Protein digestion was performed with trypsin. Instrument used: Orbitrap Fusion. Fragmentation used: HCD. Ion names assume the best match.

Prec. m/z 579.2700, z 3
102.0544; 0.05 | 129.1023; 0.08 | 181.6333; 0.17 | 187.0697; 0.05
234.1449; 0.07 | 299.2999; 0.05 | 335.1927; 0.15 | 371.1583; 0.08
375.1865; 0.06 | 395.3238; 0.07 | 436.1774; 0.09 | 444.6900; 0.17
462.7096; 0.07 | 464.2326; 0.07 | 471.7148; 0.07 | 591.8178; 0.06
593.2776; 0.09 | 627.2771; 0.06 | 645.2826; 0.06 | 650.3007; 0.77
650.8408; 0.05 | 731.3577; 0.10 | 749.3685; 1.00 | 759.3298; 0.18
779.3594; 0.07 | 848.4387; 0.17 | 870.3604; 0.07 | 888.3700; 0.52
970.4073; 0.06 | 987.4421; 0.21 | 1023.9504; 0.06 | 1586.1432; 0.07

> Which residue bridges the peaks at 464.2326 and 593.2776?
With a residue mass of 129.0426, glutamate (E) matches the gap of 129.0450.

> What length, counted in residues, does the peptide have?
A total of 16 residues.

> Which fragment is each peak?
234.14: y2
335.19: y3
464.23: y4
593.28: y5
650.30: y6
749.37: y7
375.19: y7^2
848.44: y8
645.28: b6
759.33: b7
888.37: b8
444.69: b8^2
987.44: b9
129.10: y1-H2O
731.36: y7-H2O
627.28: b6-H2O
371.16: b7-H2O^2
870.36: b8-H2O
436.18: b8-NH3^2
970.41: b9-NH3
187.07: int. GE
102.05: imm E

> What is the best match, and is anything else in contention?
KESENGNEVVGEETSK
Conf.: 0.99

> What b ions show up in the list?
b6, b7, b8 and b9.

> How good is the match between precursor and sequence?
The error is -1.5 ppm relative to the theoretical m/z of 579.2709.

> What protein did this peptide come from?
F11P17.17 protein (F11P17.17, O22735), residues 225 to 240 (not unique: other genes encoding it, 2).